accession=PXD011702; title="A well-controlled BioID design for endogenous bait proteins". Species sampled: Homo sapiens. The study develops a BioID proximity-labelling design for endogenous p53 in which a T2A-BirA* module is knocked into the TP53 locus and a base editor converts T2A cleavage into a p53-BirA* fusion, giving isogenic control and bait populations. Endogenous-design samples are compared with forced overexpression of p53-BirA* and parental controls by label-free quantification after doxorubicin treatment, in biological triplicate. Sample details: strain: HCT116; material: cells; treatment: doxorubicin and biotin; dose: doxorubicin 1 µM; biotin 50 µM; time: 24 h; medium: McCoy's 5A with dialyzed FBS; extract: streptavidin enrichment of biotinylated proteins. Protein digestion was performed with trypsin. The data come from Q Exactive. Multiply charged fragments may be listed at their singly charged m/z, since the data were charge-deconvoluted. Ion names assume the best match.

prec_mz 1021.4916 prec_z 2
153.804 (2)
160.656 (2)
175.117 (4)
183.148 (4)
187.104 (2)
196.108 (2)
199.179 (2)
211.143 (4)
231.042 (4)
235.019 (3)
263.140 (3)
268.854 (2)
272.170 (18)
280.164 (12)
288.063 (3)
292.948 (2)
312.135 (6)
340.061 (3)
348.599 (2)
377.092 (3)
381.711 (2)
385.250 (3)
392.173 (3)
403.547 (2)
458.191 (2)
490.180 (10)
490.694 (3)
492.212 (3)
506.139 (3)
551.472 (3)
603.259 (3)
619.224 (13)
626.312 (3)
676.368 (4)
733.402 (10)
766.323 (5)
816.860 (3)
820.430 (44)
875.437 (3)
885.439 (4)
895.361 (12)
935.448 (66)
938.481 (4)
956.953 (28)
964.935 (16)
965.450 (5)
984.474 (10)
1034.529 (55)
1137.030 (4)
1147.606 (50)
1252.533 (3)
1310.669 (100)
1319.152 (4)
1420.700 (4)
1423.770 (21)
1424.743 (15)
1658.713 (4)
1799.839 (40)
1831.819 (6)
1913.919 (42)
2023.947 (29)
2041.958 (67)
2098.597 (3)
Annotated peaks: y1 175.117, y2 272.170, y3 385.250, y6 676.368, y7 733.402, y8 820.430, y9 935.448, y10 1034.529, y11 1147.606, y12 1310.669, y13 1423.770, y14 1831.819, y15(2+) 964.935, b2 211.143, b3 619.224, b5 895.361, a2 183.148, prec 2041.958
Peptide: LPC[Glutathione]IYLVDSGGAYLPR, fairly high
Modifications: glutathionylation on C3
Formula: C90H140N22O28S2
Error: +1.8 ppm
Matched intensity: 62%
Cleavages seen: 13 of 15
Organism: Homo sapiens
Precursor neutral mass: 2040.969 Da
Order not shown by the fragments: G11-Y13